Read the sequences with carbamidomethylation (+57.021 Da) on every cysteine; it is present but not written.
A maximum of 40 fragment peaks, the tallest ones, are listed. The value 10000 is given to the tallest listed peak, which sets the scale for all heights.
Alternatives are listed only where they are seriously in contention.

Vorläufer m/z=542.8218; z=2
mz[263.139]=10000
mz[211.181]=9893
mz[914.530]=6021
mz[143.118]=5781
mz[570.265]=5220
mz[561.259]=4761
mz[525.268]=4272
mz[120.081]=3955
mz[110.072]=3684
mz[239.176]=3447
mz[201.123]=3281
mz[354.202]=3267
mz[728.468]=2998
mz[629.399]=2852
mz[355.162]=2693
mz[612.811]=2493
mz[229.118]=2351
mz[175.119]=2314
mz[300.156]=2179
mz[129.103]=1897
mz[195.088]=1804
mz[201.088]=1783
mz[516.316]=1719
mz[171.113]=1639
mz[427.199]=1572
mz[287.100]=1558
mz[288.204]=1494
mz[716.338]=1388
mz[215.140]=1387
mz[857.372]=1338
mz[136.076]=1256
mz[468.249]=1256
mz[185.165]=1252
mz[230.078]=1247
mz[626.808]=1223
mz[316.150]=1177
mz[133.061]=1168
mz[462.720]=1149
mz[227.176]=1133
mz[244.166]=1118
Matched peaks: 175.119 -> y1 +R, 288.204 -> y2 +I, 516.316 -> y4 +VE, 629.399 -> y5 +L, 728.468 -> y6 +V, 914.530 -> y8 +DA, 171.113 -> b2 +GI, 143.118 -> a2, 300.156 -> int(IDA)
Hits:
* GIDAVLVEIR, probability 0.99
Error: +0.2 ppm
Intensity explained: 24%
Species: Vibrio cholerae
Residues the ladder does not order: G1-I2, D3-A4, V7-E8

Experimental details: Sample: Vibrio cholerae O1 biovar El Tor str. N16961. Membrane fractions of Vibrio cholerae wild type, a glpG deletion mutant and an rssP insertion mutant were compared by label-free proteomics. The aim was to find proteins that need the rhomboid proteases GlpG or RssP for membrane localization. Proteolysis was carried out with trypsin. Note that the instrument was Orbitrap Fusion Lumos.